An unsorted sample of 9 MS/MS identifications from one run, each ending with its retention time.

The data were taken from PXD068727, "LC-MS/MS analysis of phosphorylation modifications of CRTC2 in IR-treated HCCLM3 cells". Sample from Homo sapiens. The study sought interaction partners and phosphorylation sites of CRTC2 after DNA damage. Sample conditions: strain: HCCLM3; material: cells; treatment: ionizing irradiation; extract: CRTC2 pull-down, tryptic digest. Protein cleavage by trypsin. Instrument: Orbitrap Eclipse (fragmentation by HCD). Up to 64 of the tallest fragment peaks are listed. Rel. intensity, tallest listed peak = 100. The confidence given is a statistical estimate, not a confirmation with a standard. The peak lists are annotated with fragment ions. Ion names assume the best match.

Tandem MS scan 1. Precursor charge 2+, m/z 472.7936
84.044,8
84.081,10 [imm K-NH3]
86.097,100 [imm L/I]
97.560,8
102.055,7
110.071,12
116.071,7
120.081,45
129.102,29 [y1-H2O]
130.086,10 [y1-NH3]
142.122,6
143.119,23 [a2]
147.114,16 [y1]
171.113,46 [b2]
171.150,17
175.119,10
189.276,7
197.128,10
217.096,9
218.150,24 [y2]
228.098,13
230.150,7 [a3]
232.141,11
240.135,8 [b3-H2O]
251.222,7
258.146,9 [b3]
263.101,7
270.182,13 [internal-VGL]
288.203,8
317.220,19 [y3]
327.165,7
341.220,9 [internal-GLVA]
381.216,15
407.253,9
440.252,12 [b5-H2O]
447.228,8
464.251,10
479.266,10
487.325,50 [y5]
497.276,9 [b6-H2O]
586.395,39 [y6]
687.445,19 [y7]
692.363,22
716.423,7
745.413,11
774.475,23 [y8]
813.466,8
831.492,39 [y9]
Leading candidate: LGSTVGLVAK
Reliability: high
Lower-ranked matches: none in contention
RT (min): 38.9

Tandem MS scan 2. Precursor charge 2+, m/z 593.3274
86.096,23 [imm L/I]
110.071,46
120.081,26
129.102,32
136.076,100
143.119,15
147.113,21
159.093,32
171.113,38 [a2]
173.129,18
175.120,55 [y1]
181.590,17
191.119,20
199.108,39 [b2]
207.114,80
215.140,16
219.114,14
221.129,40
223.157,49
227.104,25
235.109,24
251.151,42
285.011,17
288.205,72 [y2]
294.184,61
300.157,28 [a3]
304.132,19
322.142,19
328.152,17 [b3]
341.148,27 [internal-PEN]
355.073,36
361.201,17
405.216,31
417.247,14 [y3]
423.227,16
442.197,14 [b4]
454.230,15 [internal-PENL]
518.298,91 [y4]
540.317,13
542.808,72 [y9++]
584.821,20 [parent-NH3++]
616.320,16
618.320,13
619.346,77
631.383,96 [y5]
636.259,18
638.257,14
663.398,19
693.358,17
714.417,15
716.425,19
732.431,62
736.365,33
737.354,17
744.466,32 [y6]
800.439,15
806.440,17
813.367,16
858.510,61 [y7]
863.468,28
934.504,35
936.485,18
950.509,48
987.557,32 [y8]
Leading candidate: TPENLITEIR
Reliability: high
Lower-ranked matches: none in contention
RT (min): 73.4

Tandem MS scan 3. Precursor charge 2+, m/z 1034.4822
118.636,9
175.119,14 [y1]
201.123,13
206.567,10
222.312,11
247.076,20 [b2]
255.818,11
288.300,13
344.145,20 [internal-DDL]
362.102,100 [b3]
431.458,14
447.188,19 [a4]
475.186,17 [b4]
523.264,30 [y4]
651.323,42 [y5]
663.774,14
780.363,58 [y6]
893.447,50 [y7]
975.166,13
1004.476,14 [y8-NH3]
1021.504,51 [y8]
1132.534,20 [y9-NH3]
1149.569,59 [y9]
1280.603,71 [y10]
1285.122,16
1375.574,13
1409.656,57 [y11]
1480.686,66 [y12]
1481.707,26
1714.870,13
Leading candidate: MDDLLAEMQQIEQSNFR
Reliability: high
Lower-ranked matches: none in contention
RT (min): 118.1

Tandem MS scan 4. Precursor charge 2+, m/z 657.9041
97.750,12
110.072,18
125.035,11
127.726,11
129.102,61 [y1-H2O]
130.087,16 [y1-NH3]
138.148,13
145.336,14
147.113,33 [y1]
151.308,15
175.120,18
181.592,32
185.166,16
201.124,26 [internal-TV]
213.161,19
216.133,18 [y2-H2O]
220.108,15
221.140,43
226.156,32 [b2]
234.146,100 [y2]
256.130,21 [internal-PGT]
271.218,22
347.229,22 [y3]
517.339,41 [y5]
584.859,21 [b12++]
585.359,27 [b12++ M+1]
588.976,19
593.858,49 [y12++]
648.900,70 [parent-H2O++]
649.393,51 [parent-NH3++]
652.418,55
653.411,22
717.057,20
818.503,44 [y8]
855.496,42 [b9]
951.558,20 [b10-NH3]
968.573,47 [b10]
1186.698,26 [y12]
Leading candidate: KPGTITTVGLLSK
Reliability: high
Lower-ranked matches: none in contention
RT (min): 51.0

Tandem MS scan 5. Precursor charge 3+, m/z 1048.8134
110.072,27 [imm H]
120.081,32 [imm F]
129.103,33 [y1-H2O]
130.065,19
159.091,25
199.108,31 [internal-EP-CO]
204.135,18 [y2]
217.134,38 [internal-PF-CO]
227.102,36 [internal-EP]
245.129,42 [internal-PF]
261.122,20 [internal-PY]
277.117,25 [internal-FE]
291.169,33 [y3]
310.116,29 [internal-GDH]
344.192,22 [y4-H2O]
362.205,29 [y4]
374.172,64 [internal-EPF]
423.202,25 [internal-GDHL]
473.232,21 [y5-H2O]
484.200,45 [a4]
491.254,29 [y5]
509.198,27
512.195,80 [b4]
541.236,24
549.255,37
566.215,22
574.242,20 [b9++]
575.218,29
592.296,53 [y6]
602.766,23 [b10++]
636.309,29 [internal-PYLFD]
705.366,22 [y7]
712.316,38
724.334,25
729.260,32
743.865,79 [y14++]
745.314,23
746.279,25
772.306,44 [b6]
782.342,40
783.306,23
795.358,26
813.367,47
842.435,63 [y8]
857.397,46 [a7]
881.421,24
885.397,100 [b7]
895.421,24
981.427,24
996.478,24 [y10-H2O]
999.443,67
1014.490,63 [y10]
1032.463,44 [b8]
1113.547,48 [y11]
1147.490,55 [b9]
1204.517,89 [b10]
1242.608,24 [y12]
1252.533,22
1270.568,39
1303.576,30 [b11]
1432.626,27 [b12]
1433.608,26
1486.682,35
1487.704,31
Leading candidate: C(cam)VDHPYLFDGVEPEPFEVGDHLTEASGK
Reliability: high
Lower-ranked matches: none in contention
RT (min): 98.9

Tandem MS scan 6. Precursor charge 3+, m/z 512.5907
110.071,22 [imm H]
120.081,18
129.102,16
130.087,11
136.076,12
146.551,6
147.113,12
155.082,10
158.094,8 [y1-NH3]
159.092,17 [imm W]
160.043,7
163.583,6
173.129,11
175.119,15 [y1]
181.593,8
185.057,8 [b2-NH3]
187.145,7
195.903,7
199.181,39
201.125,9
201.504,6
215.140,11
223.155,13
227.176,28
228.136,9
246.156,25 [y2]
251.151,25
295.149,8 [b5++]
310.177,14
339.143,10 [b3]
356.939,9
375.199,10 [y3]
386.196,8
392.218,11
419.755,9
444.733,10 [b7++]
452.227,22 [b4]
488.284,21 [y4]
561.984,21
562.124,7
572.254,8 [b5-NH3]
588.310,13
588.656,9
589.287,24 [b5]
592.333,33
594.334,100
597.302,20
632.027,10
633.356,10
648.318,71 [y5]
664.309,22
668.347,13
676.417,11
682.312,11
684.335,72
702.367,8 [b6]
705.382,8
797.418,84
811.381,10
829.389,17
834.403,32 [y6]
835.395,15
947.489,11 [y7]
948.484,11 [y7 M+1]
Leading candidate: SNHLHLWC(cam)LEAR
Reliability: high
Lower-ranked matches: none in contention
RT (min): 60.7

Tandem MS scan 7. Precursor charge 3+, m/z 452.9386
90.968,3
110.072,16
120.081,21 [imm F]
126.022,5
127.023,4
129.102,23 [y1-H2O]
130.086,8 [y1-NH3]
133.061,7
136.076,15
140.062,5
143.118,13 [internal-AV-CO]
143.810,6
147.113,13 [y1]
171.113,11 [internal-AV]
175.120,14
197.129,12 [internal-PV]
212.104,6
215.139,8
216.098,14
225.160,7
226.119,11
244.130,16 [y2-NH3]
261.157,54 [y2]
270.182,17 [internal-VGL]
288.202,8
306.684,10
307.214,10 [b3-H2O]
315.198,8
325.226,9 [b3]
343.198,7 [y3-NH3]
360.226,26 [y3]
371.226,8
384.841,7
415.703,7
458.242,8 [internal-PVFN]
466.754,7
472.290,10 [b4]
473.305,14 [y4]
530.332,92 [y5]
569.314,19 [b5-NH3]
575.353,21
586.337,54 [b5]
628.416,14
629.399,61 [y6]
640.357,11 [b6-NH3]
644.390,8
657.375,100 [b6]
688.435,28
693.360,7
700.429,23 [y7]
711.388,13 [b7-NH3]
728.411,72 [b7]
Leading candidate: KPVFNAAVGLVNK
Reliability: high
Lower-ranked matches: none in contention
RT (min): 57.3

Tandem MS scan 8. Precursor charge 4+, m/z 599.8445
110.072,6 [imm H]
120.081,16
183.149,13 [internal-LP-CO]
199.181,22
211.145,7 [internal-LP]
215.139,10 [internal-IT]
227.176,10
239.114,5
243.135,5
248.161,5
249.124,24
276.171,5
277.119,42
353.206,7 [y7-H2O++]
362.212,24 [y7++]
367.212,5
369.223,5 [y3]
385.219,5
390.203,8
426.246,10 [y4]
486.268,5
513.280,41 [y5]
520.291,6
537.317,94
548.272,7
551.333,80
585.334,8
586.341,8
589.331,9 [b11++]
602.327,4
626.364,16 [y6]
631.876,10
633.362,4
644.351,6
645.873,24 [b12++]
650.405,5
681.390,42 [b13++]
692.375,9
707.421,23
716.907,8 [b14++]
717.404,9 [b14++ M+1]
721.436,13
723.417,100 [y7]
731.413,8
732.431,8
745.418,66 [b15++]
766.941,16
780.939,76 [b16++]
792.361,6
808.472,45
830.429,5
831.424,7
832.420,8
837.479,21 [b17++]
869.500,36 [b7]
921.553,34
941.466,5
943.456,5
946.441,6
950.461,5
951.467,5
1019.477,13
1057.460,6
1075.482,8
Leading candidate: RITYVVHPGPGLAAGALPLSGPPR
Reliability: high
Lower-ranked matches: none in contention
RT (min): 78.4

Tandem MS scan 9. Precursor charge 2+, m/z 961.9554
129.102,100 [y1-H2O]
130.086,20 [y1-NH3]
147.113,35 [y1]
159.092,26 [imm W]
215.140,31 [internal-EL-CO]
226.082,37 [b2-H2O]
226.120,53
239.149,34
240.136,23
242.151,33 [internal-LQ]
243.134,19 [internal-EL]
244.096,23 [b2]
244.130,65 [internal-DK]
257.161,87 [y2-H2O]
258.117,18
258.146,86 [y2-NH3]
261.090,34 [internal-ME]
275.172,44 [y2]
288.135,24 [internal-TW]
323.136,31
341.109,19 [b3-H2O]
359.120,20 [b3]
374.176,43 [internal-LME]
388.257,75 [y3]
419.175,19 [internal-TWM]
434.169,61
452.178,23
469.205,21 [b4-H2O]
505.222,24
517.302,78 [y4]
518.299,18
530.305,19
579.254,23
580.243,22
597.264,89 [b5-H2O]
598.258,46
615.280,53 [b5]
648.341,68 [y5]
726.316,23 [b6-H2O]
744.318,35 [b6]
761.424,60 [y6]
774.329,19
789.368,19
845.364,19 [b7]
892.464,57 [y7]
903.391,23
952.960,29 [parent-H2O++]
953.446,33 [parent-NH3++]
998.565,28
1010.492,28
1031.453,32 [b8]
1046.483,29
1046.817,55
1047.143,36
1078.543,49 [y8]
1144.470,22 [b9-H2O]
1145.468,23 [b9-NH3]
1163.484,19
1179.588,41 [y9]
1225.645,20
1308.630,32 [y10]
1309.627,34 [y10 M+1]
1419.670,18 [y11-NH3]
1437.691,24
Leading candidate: ENDKQETWMLMELQK
Reliability: high
Lower-ranked matches: none in contention
RT (min): 90.6